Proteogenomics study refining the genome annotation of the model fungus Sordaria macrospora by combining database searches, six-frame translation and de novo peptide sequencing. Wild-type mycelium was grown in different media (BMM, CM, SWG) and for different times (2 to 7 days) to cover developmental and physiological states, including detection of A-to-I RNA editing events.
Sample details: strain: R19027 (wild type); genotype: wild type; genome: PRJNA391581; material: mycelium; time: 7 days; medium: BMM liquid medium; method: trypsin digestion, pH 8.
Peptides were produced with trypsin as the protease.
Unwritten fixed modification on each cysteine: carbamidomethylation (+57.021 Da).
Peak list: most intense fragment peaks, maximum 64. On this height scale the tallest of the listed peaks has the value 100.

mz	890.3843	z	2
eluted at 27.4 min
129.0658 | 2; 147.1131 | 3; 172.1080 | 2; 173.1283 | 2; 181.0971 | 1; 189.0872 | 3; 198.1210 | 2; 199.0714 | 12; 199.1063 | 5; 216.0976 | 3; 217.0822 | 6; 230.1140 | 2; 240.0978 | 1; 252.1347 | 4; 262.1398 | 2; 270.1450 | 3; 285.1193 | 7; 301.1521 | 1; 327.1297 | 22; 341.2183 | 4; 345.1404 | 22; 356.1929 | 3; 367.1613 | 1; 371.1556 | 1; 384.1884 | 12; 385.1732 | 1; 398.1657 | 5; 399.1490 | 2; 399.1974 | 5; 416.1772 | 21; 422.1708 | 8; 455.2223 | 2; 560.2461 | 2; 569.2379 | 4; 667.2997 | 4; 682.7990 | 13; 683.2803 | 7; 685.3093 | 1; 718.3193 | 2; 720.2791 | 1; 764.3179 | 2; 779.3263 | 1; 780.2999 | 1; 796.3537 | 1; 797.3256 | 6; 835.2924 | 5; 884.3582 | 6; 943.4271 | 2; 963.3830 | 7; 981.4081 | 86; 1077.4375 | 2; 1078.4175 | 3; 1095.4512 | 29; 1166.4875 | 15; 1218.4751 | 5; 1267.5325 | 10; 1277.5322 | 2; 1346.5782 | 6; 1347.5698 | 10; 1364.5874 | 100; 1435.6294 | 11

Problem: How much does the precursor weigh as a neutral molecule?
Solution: The neutral mass is 1778.754 Da, from (m/z − 1.00728) × 2.

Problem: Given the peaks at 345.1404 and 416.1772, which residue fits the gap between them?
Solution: The gap comes to 71.0368. The residue that fits is alanine (A), residue mass 71.0371.

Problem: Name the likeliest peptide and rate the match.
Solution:
- DTQAPTANPSNNFCDK - 99%

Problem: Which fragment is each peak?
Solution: 1364.59: y12, 981.41: y8, 1095.45: y9, 327.13: b3-H2O, 345.14: b3, 416.18: b4, 1166.49: y10, 682.80: y12²⁺, 384.19: int. PTAN, 199.07: b2-H2O, 1435.63: y13, 1267.53: y11, 1347.57: y12-NH3, 422.17: y3, 683.28: y5, 1346.58: y12-H2O, 797.33: y6, 884.36: y7, 217.08: b2, 398.17: b4-H2O, 199.11: int. PT, 569.24: y4, 252.13: int. APT-H2O, 667.30: b7-H2O, 1078.42: y9-NH3, 189.09: a2, 270.15: int. APT, 147.11: y1, 262.14: y2, 230.11: int. TQ, 560.25: int. PSNNF, 399.15: b4-NH3, 718.32: y13²⁺, 1077.44: y9-H2O, 720.28: int. PSNNFC, 685.31: b7, 780.30: y6-NH3, 301.15: int. TQA, 181.10: int. PT-H2O